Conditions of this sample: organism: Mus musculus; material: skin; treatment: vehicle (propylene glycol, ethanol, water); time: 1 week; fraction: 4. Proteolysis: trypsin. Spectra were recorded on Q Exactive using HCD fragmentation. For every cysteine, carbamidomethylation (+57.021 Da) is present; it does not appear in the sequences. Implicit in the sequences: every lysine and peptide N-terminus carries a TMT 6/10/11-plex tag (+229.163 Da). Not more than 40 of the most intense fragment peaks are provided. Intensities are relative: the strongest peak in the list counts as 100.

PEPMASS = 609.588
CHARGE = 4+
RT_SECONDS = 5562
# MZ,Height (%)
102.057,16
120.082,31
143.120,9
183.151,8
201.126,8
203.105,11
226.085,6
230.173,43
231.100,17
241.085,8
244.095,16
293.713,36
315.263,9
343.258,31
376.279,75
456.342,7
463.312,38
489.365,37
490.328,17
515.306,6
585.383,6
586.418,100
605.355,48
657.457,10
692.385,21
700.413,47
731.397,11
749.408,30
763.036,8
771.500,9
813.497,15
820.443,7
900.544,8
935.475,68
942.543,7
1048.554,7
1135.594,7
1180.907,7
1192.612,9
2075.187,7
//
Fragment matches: 376.279 -> y1; 489.365 -> y2; 586.418 -> y3; 293.713 -> y3 2+; 657.457 -> y4; 771.500 -> y5; 900.544 -> y6; 343.258 -> b1; 490.328 -> b2; 605.355 -> b3; 692.385 -> b4; 749.408 -> b5; 820.443 -> b6; 935.475 -> b7; 1048.554 -> b8; 1135.594 -> b9; 1192.612 -> b10; 731.397 -> b5-H2O; 315.263 -> a1; 201.126 -> int(LS); 203.105 -> int(TE-CO); 226.085 -> int(EN-H2O); 231.100 -> int(TE); 244.095 -> int(EN); 102.057 -> imm(E); 120.082 -> imm(F); 230.173 -> tag ion
Best match: IFN[+0.9840]SGADLSGITEENAPLK, probability 99%
Modified residues: deamidation on N3
Chemical formula: C102[13C]8H177N23[15N]2O36
Calculated monoisotopic mass: 2434.2997 Da
From protein: Alpha-1-antitrypsin 1-5 (Serpina1e, Q00898)
Protein positions: 329-347
Neutral mass: 2434.323 Da
Residues the ladder does not order: I11-E13